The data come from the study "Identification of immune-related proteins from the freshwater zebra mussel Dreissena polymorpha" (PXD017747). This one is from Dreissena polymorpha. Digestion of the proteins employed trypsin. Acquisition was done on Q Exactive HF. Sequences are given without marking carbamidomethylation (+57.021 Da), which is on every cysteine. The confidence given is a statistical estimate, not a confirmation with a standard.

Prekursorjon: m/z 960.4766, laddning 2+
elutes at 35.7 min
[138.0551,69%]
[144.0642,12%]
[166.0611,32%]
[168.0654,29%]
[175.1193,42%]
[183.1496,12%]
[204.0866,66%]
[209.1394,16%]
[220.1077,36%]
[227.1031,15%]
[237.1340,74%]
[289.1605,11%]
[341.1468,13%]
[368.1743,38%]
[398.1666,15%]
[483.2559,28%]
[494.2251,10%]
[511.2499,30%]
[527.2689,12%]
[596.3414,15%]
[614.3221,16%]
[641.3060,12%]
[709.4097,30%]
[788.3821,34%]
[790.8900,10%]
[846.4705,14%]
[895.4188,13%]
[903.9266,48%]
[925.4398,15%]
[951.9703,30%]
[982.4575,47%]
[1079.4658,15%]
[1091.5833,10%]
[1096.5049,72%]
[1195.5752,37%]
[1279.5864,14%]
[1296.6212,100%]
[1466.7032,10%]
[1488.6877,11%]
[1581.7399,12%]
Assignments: 175.1193 y1 | 289.1605 y2 | 527.2689 y4 | 641.3060 y5 | 788.3821 y6 | 925.4398 y7 | 982.4575 y8 | 1096.5049 y9 | 1195.5752 y10 | 1296.6212 y11 | 790.8900 y14++ | 903.9266 y16++ | 511.2499 b5 | 1079.4658 y9-NH3 | 1279.5864 y11-NH3 | 895.4188 y16-NH3++ | 494.2251 b5-NH3 | 183.1496 a2 | 483.2559 a5 | 951.9703 precursor-NH3++ | 227.1031 internal-PE | 341.1468 internal-PEN | 398.1666 internal-PENG
Peptide call: IPENGITVNGHFNTHNR
P(correct): 0.99
Mods: none
Chemical formula: C82H126N28O26
Monoisotopic mass: 1918.9398 Da
Share of listed intensity explained: 57%
Neutral mass: 1918.939 Da
Order not fixed by the main ion series: P2-E3, N4-G5, T14-H15